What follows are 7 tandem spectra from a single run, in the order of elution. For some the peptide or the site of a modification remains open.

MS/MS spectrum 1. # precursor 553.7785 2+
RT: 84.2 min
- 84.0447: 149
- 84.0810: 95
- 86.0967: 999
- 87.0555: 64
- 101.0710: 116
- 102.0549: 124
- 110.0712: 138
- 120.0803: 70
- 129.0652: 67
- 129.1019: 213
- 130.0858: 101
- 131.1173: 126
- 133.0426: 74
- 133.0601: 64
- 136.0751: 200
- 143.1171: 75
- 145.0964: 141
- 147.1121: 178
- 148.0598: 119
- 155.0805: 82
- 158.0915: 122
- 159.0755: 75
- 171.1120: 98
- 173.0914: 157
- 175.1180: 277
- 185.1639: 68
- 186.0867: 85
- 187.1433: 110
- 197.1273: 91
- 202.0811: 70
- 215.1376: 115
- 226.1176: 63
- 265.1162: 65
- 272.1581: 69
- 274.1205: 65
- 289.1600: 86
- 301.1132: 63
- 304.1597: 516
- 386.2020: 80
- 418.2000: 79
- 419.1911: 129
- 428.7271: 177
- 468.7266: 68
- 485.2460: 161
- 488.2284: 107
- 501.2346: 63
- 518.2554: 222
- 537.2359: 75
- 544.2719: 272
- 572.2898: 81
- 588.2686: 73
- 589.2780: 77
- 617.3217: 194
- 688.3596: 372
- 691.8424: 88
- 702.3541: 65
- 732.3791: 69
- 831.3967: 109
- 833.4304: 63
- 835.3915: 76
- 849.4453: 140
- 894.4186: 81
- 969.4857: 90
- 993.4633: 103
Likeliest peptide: LGTM[Oxidation]AVVDER [99%]
Precursor error: -1.2 ppm
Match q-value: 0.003
Assignments:
- 84.0447: 149 = Imm-E-H2O
- 84.0810: 95 = ?
- 86.0967: 999 = Imm-L/I
- 87.0555: 64 = ?
- 101.0710: 116 = ?
- 102.0549: 124 = Imm-E
- 110.0712: 138 = ?
- 120.0803: 70 = ?
- 129.0652: 67 = ?
- 129.1019: 213 = ?
- 130.0858: 101 = ?
- 131.1173: 126 = ?
- 133.0426: 74 = ?
- 133.0601: 64 = ?
- 136.0751: 200 = ?
- 143.1171: 75 = a2
- 145.0964: 141 = ?
- 147.1121: 178 = ?
- 148.0598: 119 = ?
- 155.0805: 82 = ?
- 158.0915: 122 = y1-NH3
- 159.0755: 75 = internal-GT
- 171.1120: 98 = b2
- 173.0914: 157 = ?
- 175.1180: 277 = y1
- 185.1639: 68 = ?
- 186.0867: 85 = ?
- 187.1433: 110 = ?
- 197.1273: 91 = ?
- 202.0811: 70 = ?
- 215.1376: 115 = ?
- 226.1176: 63 = ?
- 265.1162: 65 = ?
- 272.1581: 69 = b3
- 274.1205: 65 = ?
- 289.1600: 86 = ?
- 301.1132: 63 = ?
- 304.1597: 516 = y2
- 386.2020: 80 = y7-CH4SO^2+
- 418.2000: 79 = y7^2+
- 419.1911: 129 = b4
- 428.7271: 177 = ?
- 468.7266: 68 = y8^2+
- 485.2460: 161 = ?
- 488.2284: 107 = y9-H2O^2+
- 501.2346: 63 = y4-NH3
- 518.2554: 222 = y4
- 537.2359: 75 = ?
- 544.2719: 272 = ?
- 572.2898: 81 = ?
- 588.2686: 73 = ?
- 589.2780: 77 = ?
- 617.3217: 194 = y5
- 688.3596: 372 = b7
- 691.8424: 88 = ?
- 702.3541: 65 = ?
- 732.3791: 69 = ?
- 831.3967: 109 = ?
- 833.4304: 63 = ?
- 835.3915: 76 = y7
- 849.4453: 140 = ?
- 894.4186: 81 = ?
- 969.4857: 90 = ?
- 993.4633: 103 = y9

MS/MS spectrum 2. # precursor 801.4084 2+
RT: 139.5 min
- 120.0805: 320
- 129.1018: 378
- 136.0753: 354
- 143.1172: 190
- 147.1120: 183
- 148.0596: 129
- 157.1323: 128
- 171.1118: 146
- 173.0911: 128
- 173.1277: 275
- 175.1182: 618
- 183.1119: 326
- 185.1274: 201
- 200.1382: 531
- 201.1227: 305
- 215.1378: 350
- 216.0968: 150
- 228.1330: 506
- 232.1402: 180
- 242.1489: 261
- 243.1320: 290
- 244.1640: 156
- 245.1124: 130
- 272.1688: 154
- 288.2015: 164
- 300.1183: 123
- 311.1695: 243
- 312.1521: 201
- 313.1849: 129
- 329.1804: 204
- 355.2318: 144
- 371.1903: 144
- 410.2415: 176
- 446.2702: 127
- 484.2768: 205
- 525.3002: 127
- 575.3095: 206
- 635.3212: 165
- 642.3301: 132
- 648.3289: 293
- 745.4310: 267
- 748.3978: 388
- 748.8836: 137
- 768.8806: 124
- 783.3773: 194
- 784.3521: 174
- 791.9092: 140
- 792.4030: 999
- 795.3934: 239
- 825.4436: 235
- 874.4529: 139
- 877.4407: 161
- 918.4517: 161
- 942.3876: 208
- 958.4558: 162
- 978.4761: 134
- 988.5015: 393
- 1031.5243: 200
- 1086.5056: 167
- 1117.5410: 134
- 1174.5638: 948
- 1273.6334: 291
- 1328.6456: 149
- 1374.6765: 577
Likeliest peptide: QVTVGENEGIESALR [99%]
Precursor error: -2.1 ppm
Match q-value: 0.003
Assignments:
- 120.0805: 320 = ?
- 129.1018: 378 = ?
- 136.0753: 354 = ?
- 143.1172: 190 = internal-GI-CO
- 147.1120: 183 = ?
- 148.0596: 129 = ?
- 157.1323: 128 = internal-AL-CO
- 171.1118: 146 = internal-GI
- 173.0911: 128 = ?
- 173.1277: 275 = internal-VT-CO
- 175.1182: 618 = y1
- 183.1119: 326 = internal-VT-H2O
- 185.1274: 201 = internal-AL
- 200.1382: 531 = a2
- 201.1227: 305 = internal-VT
- 215.1378: 350 = internal-IE-CO
- 216.0968: 150 = ?
- 228.1330: 506 = b2
- 232.1402: 180 = ?
- 242.1489: 261 = ?
- 243.1320: 290 = internal-IE
- 244.1640: 156 = ?
- 245.1124: 130 = ?
- 272.1688: 154 = ?
- 288.2015: 164 = y2
- 300.1183: 123 = ?
- 311.1695: 243 = b3-H2O
- 312.1521: 201 = b3-NH3
- 313.1849: 129 = ?
- 329.1804: 204 = b3
- 355.2318: 144 = ?
- 371.1903: 144 = ?
- 410.2415: 176 = b4-H2O
- 446.2702: 127 = y4
- 484.2768: 205 = ?
- 525.3002: 127 = ?
- 575.3095: 206 = y5
- 635.3212: 165 = ?
- 642.3301: 132 = ?
- 648.3289: 293 = ?
- 745.4310: 267 = ?
- 748.3978: 388 = ?
- 748.8836: 137 = ?
- 768.8806: 124 = ?
- 783.3773: 194 = ?
- 784.3521: 174 = ?
- 791.9092: 140 = ?
- 792.4030: 999 = precursor-H2O^2+
- 795.3934: 239 = ?
- 825.4436: 235 = ?
- 874.4529: 139 = y8
- 877.4407: 161 = ?
- 918.4517: 161 = ?
- 942.3876: 208 = ?
- 958.4558: 162 = ?
- 978.4761: 134 = ?
- 988.5015: 393 = y9
- 1031.5243: 200 = ?
- 1086.5056: 167 = ?
- 1117.5410: 134 = y10
- 1174.5638: 948 = y11
- 1273.6334: 291 = y12
- 1328.6456: 149 = ?
- 1374.6765: 577 = y13

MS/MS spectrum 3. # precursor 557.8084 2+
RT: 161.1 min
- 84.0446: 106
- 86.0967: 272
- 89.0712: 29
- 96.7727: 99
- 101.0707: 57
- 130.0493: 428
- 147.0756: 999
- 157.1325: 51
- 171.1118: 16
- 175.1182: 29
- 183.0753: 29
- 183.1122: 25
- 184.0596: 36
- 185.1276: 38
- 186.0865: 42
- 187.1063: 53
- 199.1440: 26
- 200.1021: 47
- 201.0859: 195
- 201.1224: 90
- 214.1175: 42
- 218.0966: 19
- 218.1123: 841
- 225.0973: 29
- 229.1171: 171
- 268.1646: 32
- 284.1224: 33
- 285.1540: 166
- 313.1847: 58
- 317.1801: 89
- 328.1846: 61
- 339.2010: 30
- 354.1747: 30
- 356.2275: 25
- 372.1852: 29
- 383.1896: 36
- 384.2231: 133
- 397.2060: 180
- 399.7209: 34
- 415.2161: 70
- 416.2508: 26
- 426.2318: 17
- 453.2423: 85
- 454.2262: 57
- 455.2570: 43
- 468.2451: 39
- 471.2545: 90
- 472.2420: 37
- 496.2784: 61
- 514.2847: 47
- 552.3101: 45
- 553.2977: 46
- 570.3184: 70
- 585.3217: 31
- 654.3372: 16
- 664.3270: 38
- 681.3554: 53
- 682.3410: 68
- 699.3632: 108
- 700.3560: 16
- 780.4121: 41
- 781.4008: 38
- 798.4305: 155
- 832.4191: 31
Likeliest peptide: LDVSVANVVAQ [99%]
Precursor error: -0.7 ppm
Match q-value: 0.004
Assignments:
- 84.0446: 106 = Imm-Q-NH3
- 86.0967: 272 = Imm-L/I
- 89.0712: 29 = ?
- 96.7727: 99 = ?
- 101.0707: 57 = Imm-Q
- 130.0493: 428 = y1-NH3
- 147.0756: 999 = y1
- 157.1325: 51 = ?
- 171.1118: 16 = internal-VA
- 175.1182: 29 = ?
- 183.0753: 29 = ?
- 183.1122: 25 = ?
- 184.0596: 36 = ?
- 185.1276: 38 = ?
- 186.0865: 42 = internal-AN
- 187.1063: 53 = internal-VS
- 199.1440: 26 = internal-VV
- 200.1021: 47 = y2-H2O
- 201.0859: 195 = y2-NH3
- 201.1224: 90 = a2
- 214.1175: 42 = internal-NV
- 218.0966: 19 = ?
- 218.1123: 841 = y2
- 225.0973: 29 = ?
- 229.1171: 171 = b2
- 268.1646: 32 = ?
- 284.1224: 33 = ?
- 285.1540: 166 = internal-VAN
- 313.1847: 58 = internal-NVV
- 317.1801: 89 = y3
- 328.1846: 61 = b3
- 339.2010: 30 = ?
- 354.1747: 30 = ?
- 356.2275: 25 = ?
- 372.1852: 29 = internal-SVAN
- 383.1896: 36 = ?
- 384.2231: 133 = internal-VANV
- 397.2060: 180 = b4-H2O
- 399.7209: 34 = ?
- 415.2161: 70 = b4
- 416.2508: 26 = y4
- 426.2318: 17 = ?
- 453.2423: 85 = ?
- 454.2262: 57 = ?
- 455.2570: 43 = ?
- 468.2451: 39 = ?
- 471.2545: 90 = ?
- 472.2420: 37 = ?
- 496.2784: 61 = b5-H2O
- 514.2847: 47 = b5
- 552.3101: 45 = ?
- 553.2977: 46 = ?
- 570.3184: 70 = ?
- 585.3217: 31 = b6
- 654.3372: 16 = ?
- 664.3270: 38 = ?
- 681.3554: 53 = b7-H2O
- 682.3410: 68 = b7-NH3
- 699.3632: 108 = b7
- 700.3560: 16 = ?
- 780.4121: 41 = ?
- 781.4008: 38 = b8-NH3
- 798.4305: 155 = b8
- 832.4191: 31 = ?

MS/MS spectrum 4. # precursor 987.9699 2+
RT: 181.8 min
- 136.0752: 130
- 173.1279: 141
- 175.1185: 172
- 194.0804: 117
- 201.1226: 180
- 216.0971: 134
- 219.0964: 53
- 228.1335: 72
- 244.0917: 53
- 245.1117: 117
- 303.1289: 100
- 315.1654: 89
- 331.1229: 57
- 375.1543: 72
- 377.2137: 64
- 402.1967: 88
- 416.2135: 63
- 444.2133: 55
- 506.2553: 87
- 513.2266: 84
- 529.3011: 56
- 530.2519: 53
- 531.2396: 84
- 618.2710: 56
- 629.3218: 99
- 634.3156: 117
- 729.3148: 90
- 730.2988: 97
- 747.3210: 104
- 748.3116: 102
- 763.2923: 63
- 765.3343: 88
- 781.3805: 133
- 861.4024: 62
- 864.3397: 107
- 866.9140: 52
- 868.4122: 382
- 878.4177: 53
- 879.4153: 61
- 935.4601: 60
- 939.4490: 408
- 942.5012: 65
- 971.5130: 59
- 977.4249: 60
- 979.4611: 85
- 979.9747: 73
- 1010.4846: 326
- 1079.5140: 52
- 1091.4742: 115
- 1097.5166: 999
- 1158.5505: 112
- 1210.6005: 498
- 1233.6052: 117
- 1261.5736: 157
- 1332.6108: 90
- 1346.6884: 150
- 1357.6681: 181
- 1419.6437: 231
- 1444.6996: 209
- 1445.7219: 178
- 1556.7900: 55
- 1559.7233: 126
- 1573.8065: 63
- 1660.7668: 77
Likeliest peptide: SLNTDSFISAASFQETTR [99%]
Precursor error: -3.9 ppm
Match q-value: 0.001
Assignments:
- 136.0752: 130 = ?
- 173.1279: 141 = a2
- 175.1185: 172 = y1
- 194.0804: 117 = ?
- 201.1226: 180 = b2
- 216.0971: 134 = internal-NT
- 219.0964: 53 = ?
- 228.1335: 72 = internal-LN
- 244.0917: 53 = ?
- 245.1117: 117 = ?
- 303.1289: 100 = ?
- 315.1654: 89 = b3
- 331.1229: 57 = internal-NTD
- 375.1543: 72 = ?
- 377.2137: 64 = y3
- 402.1967: 88 = ?
- 416.2135: 63 = b4
- 444.2133: 55 = ?
- 506.2553: 87 = y4
- 513.2266: 84 = b5-H2O
- 529.3011: 56 = ?
- 530.2519: 53 = ?
- 531.2396: 84 = b5
- 618.2710: 56 = b6
- 629.3218: 99 = ?
- 634.3156: 117 = y5
- 729.3148: 90 = ?
- 730.2988: 97 = ?
- 747.3210: 104 = b7-H2O
- 748.3116: 102 = b7-NH3
- 763.2923: 63 = ?
- 765.3343: 88 = b7
- 781.3805: 133 = y6
- 861.4024: 62 = b8-NH3
- 864.3397: 107 = ?
- 866.9140: 52 = ?
- 868.4122: 382 = y7
- 878.4177: 53 = b8
- 879.4153: 61 = ?
- 935.4601: 60 = ?
- 939.4490: 408 = y8
- 942.5012: 65 = ?
- 971.5130: 59 = ?
- 977.4249: 60 = ?
- 979.4611: 85 = precursor-NH3^2+
- 979.9747: 73 = ?
- 1010.4846: 326 = y9
- 1079.5140: 52 = y10-H2O
- 1091.4742: 115 = ?
- 1097.5166: 999 = y10
- 1158.5505: 112 = ?
- 1210.6005: 498 = y11
- 1233.6052: 117 = ?
- 1261.5736: 157 = ?
- 1332.6108: 90 = ?
- 1346.6884: 150 = ?
- 1357.6681: 181 = y12
- 1419.6437: 231 = ?
- 1444.6996: 209 = y13
- 1445.7219: 178 = ?
- 1556.7900: 55 = ?
- 1559.7233: 126 = y14
- 1573.8065: 63 = ?
- 1660.7668: 77 = y15

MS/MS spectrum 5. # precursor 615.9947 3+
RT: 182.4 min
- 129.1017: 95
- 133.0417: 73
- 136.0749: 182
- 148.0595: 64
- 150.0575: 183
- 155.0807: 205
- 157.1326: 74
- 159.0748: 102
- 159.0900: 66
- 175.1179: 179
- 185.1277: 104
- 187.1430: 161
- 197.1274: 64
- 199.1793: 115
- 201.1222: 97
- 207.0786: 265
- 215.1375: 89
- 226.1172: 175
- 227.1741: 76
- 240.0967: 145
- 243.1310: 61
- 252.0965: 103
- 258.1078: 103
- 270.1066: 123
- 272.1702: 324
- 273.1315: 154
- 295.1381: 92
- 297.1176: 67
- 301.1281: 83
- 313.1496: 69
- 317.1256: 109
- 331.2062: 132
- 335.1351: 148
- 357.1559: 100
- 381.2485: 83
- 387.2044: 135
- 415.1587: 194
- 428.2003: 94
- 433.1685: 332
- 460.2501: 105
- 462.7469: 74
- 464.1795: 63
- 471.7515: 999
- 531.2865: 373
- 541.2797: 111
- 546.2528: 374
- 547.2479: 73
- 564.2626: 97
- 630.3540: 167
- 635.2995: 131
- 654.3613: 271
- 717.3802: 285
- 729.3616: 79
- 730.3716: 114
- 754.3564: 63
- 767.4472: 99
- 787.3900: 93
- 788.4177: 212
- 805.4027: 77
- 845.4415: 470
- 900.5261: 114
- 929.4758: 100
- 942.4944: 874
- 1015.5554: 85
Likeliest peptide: [Carbamidomethyl]-ETYLALGVPGASVAEGVR [50%]; E[Carbamidomethyl]TYLALGVPGASVAEGVR [15%]
The site of the modification is ambiguous.
Assignments, taking the likeliest candidate:
- 129.1017: 95 = ?
- 133.0417: 73 = ?
- 136.0749: 182 = Imm-Y
- 148.0595: 64 = ?
- 150.0575: 183 = ?
- 155.0807: 205 = internal-PG
- 157.1326: 74 = internal-LA-CO
- 159.0748: 102 = a1
- 159.0900: 66 = ?
- 175.1179: 179 = y1
- 185.1277: 104 = internal-LA
- 187.1430: 161 = ?
- 197.1274: 64 = internal-VP
- 199.1793: 115 = ?
- 201.1222: 97 = ?
- 207.0786: 265 = ?
- 215.1375: 89 = ?
- 226.1172: 175 = internal-PGA
- 227.1741: 76 = ?
- 240.0967: 145 = internal-AEG-H2O
- 243.1310: 61 = ?
- 252.0965: 103 = ?
- 258.1078: 103 = internal-AEG
- 270.1066: 123 = b2-H2O
- 272.1702: 324 = ?
- 273.1315: 154 = ?
- 295.1381: 92 = ?
- 297.1176: 67 = ?
- 301.1281: 83 = ?
- 313.1496: 69 = internal-PGAS
- 317.1256: 109 = ?
- 331.2062: 132 = y3
- 335.1351: 148 = ?
- 357.1559: 100 = ?
- 381.2485: 83 = ?
- 387.2044: 135 = ?
- 415.1587: 194 = ?
- 428.2003: 94 = ?
- 433.1685: 332 = b3-H2O
- 460.2501: 105 = y4
- 462.7469: 74 = y10-H2O^2+
- 464.1795: 63 = ?
- 471.7515: 999 = y10^2+
- 531.2865: 373 = y5
- 541.2797: 111 = y12-NH3^2+
- 546.2528: 374 = b4-H2O
- 547.2479: 73 = ?
- 564.2626: 97 = b4
- 630.3540: 167 = y6
- 635.2995: 131 = b5
- 654.3613: 271 = ?
- 717.3802: 285 = y7
- 729.3616: 79 = ?
- 730.3716: 114 = b6-H2O
- 754.3564: 63 = ?
- 767.4472: 99 = ?
- 787.3900: 93 = b7-H2O
- 788.4177: 212 = y8
- 805.4027: 77 = b7
- 845.4415: 470 = y9
- 900.5261: 114 = ?
- 929.4758: 100 = ?
- 942.4944: 874 = y10
- 1015.5554: 85 = ?

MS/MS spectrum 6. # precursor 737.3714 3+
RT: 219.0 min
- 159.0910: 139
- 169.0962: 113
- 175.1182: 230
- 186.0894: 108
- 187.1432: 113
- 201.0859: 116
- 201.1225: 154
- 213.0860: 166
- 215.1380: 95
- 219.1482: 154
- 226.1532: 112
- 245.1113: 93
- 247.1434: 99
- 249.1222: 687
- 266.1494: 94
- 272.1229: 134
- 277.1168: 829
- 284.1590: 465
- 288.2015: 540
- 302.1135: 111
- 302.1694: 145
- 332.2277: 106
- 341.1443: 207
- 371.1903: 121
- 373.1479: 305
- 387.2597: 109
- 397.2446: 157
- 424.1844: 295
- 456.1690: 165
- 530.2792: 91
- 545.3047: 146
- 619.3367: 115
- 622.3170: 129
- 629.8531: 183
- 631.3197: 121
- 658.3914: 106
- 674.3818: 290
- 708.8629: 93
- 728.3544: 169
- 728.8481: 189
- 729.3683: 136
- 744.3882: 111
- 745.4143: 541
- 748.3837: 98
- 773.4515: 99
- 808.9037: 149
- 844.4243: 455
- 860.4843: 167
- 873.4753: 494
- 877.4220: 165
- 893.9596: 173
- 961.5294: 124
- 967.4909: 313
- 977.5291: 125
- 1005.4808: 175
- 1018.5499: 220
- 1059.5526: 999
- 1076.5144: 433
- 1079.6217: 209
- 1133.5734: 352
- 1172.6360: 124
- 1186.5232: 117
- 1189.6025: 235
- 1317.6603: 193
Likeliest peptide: FEFVAEAVQLAQEETGEK[Carbamidomethyl]K [65%]; FEFVAEAVQLAQEETGEKK[Carbamidomethyl] [5%]
The site of the modification is ambiguous.
Assignments, taking the likeliest candidate:
- 159.0910: 139 = ?
- 169.0962: 113 = ?
- 175.1182: 230 = ?
- 186.0894: 108 = ?
- 187.1432: 113 = ?
- 201.0859: 116 = ?
- 201.1225: 154 = ?
- 213.0860: 166 = ?
- 215.1380: 95 = ?
- 219.1482: 154 = ?
- 226.1532: 112 = ?
- 245.1113: 93 = ?
- 247.1434: 99 = ?
- 249.1222: 687 = a2
- 266.1494: 94 = ?
- 272.1229: 134 = internal-AEA
- 277.1168: 829 = b2
- 284.1590: 465 = ?
- 288.2015: 540 = ?
- 302.1135: 111 = ?
- 302.1694: 145 = ?
- 332.2277: 106 = y2
- 341.1443: 207 = ?
- 371.1903: 121 = internal-VAEA
- 373.1479: 305 = ?
- 387.2597: 109 = ?
- 397.2446: 157 = ?
- 424.1844: 295 = b3
- 456.1690: 165 = ?
- 530.2792: 91 = ?
- 545.3047: 146 = ?
- 619.3367: 115 = y5
- 622.3170: 129 = ?
- 629.8531: 183 = ?
- 631.3197: 121 = ?
- 658.3914: 106 = ?
- 674.3818: 290 = ?
- 708.8629: 93 = y12^2+
- 728.3544: 169 = ?
- 728.8481: 189 = ?
- 729.3683: 136 = ?
- 744.3882: 111 = y13^2+
- 745.4143: 541 = ?
- 748.3837: 98 = y6
- 773.4515: 99 = ?
- 808.9037: 149 = y14^2+
- 844.4243: 455 = y15^2+
- 860.4843: 167 = ?
- 873.4753: 494 = ?
- 877.4220: 165 = y7
- 893.9596: 173 = y16^2+
- 961.5294: 124 = ?
- 967.4909: 313 = y17^2+
- 977.5291: 125 = ?
- 1005.4808: 175 = y8
- 1018.5499: 220 = ?
- 1059.5526: 999 = ?
- 1076.5144: 433 = y9
- 1079.6217: 209 = ?
- 1133.5734: 352 = ?
- 1172.6360: 124 = ?
- 1186.5232: 117 = ?
- 1189.6025: 235 = y10
- 1317.6603: 193 = y11

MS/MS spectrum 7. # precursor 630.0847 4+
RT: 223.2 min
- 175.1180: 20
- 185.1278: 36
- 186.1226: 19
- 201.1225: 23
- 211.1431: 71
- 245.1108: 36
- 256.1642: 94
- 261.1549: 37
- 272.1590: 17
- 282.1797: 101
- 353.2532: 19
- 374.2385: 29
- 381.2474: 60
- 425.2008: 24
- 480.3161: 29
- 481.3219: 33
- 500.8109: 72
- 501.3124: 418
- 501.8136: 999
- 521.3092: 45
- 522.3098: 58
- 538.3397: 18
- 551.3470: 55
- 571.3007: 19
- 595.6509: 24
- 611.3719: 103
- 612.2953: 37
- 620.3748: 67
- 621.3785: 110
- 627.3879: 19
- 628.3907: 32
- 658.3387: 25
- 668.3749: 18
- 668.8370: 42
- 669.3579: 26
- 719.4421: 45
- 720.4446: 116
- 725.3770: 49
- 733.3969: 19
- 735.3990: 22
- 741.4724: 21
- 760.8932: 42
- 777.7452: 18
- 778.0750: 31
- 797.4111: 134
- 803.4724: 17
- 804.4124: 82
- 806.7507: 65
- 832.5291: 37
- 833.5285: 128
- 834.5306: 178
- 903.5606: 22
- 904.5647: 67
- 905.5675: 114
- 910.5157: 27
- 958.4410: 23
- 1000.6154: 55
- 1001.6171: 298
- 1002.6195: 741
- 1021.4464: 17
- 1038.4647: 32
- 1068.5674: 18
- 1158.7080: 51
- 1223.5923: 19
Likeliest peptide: VSIRPDEISAILK[Carbamidomethyl]QQIEDYDK [40%]
Assignments:
- 175.1180: 20 = ?
- 185.1278: 36 = ?
- 186.1226: 19 = ?
- 201.1225: 23 = ?
- 211.1431: 71 = ?
- 245.1108: 36 = y2-NH3
- 256.1642: 94 = ?
- 261.1549: 37 = ?
- 272.1590: 17 = ?
- 282.1797: 101 = b3-H2O
- 353.2532: 19 = ?
- 374.2385: 29 = ?
- 381.2474: 60 = ?
- 425.2008: 24 = y3
- 480.3161: 29 = ?
- 481.3219: 33 = ?
- 500.8109: 72 = ?
- 501.3124: 418 = ?
- 501.8136: 999 = ?
- 521.3092: 45 = ?
- 522.3098: 58 = ?
- 538.3397: 18 = ?
- 551.3470: 55 = ?
- 571.3007: 19 = ?
- 595.6509: 24 = ?
- 611.3719: 103 = ?
- 612.2953: 37 = y9^2+
- 620.3748: 67 = ?
- 621.3785: 110 = ?
- 627.3879: 19 = ?
- 628.3907: 32 = ?
- 658.3387: 25 = ?
- 668.3749: 18 = b6
- 668.8370: 42 = y10^2+
- 669.3579: 26 = ?
- 719.4421: 45 = ?
- 720.4446: 116 = ?
- 725.3770: 49 = y11^2+
- 733.3969: 19 = ?
- 735.3990: 22 = ?
- 741.4724: 21 = ?
- 760.8932: 42 = y12^2+
- 777.7452: 18 = y19^3+
- 778.0750: 31 = y19^3+ M+1
- 797.4111: 134 = b7
- 803.4724: 17 = ?
- 804.4124: 82 = y13^2+
- 806.7507: 65 = y20^3+
- 832.5291: 37 = ?
- 833.5285: 128 = ?
- 834.5306: 178 = ?
- 903.5606: 22 = ?
- 904.5647: 67 = ?
- 905.5675: 114 = ?
- 910.5157: 27 = ?
- 958.4410: 23 = ?
- 1000.6154: 55 = ?
- 1001.6171: 298 = ?
- 1002.6195: 741 = ?
- 1021.4464: 17 = y8-NH3
- 1038.4647: 32 = y8
- 1068.5674: 18 = b10
- 1158.7080: 51 = ?
- 1223.5923: 19 = y9

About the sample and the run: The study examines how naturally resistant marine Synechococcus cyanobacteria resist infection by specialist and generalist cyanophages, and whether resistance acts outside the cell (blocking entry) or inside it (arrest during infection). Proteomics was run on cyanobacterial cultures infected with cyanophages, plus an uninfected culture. Recorded for this sample: organism: Synechococcus; treatment: cyanophage infection. Cleaved with trypsin. Instrument: Q Exactive (fragmentation by HCD).